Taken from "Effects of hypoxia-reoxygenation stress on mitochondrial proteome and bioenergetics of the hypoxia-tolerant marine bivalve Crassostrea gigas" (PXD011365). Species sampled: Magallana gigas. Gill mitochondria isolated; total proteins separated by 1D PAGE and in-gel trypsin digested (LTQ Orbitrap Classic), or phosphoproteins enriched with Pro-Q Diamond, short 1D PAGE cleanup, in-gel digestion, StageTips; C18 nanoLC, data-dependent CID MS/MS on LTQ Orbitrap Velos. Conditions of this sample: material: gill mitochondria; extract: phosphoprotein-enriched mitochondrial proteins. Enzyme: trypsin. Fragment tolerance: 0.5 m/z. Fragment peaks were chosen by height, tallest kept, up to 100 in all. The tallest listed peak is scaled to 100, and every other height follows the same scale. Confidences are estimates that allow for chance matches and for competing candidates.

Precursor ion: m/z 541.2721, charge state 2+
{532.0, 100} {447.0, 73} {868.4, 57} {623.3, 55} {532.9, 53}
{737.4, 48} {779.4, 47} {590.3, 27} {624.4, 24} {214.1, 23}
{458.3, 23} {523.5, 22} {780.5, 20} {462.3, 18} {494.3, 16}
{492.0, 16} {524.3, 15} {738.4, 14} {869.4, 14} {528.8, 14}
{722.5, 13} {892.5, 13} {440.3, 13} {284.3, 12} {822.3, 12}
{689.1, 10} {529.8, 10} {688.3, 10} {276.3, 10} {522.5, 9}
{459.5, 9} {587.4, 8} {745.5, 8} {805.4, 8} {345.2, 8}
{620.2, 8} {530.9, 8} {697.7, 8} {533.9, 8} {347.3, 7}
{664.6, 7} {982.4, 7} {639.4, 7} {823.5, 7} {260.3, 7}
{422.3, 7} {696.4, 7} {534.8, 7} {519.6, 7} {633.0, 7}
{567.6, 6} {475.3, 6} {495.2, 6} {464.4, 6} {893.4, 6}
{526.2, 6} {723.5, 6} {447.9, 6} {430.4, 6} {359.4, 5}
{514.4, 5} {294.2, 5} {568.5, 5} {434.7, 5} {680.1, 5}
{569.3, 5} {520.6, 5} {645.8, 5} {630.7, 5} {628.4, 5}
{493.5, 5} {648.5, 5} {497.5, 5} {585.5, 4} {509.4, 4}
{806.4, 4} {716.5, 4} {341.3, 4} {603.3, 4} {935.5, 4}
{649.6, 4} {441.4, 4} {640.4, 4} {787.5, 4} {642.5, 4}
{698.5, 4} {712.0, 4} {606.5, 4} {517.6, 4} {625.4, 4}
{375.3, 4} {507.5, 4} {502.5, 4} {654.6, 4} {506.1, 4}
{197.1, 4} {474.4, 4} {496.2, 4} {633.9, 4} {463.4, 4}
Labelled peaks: 260.3 y2; 375.3 y3; 462.3 y4; 590.3 y5; 737.4 y6; 868.4 y7; 982.4 y8; 492.0 y8++; 214.1 b2; 345.2 b3; 620.2 b5; 822.3 b7; 935.5 b8; 197.1 b2-NH3; 603.3 b5-NH3; 532.0 precursor-H2O++; 463.4 y4 iso1; 738.4 y6 iso1; 823.5 b7 iso1; 869.4 y7 iso1
Rank 1: VNMFQSDLK [0.99]
PTMs: none; Monoisotopic mass: 1080.5274 Da; Precursor mass error: +2.1 ppm; Intensity explained: 33%; Precursor neutral mass: 1080.530 Da